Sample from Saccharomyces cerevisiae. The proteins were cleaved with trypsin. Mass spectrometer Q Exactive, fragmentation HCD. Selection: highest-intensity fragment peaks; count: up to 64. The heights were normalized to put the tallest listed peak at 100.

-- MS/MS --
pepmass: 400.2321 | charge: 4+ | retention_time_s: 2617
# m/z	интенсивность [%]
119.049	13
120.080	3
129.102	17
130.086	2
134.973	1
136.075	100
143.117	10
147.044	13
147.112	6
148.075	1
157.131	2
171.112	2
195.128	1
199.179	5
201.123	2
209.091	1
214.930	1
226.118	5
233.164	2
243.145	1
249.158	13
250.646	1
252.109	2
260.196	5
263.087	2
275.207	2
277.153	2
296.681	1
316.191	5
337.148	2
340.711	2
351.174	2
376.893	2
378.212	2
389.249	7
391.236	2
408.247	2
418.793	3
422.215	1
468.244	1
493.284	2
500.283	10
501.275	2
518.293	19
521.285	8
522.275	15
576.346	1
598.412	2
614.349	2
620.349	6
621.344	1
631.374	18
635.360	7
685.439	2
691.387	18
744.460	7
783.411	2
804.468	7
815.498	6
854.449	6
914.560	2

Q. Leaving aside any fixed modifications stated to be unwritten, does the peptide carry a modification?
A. Negative.

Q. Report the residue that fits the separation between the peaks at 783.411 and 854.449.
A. Between the peaks lies a gap of 71.038, matching alanine (A), for which the residue mass is 71.037.

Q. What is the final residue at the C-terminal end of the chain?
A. That is lysine (K).

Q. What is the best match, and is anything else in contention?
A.
  YGLNHVVALIENKK (prob. 99%)

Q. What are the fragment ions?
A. y1 147.112, y2 275.207, y3 389.249, y3(2+) 195.128, y4 518.293, y5 631.374, y5(2+) 316.191, y6 744.460, y7 815.498, y7(2+) 408.247, y8 914.560, b7 783.411, b8 854.449, y1-H2O 129.102, y1-NH3 130.086, y4-H2O 500.283, y4-H2O(2+) 250.646, y5-NH3 614.349, int(GL-CO) 143.117, int(GL) 171.112, int(NK) 243.145, int(NH) 252.109, int(NHV) 351.174, int(GLNH) 422.215, imm Y 136.075

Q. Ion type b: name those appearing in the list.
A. b7 and b8.

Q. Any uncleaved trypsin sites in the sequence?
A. The enzyme failed to cut after K13, giving a count of 1.

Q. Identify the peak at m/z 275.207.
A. The ion observed at m/z 275.207 is y2. It represents the last 2 residues (KK), charge 1+.